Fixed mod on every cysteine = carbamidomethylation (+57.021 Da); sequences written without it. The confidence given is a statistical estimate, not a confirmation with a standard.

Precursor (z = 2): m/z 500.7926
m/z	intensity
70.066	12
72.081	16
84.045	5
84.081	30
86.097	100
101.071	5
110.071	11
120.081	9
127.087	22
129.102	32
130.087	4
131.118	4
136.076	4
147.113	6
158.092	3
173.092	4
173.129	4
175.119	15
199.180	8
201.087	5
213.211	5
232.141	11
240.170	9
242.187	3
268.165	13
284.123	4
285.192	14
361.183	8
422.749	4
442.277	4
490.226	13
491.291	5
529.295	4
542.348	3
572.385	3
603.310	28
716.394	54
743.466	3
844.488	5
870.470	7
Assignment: no confident match
Precursor neutral mass: 999.571 Da

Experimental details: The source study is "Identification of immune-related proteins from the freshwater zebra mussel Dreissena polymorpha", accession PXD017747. The origin of the sample is Dreissena polymorpha. Cleavage enzyme: trypsin. Acquired on Q Exactive HF.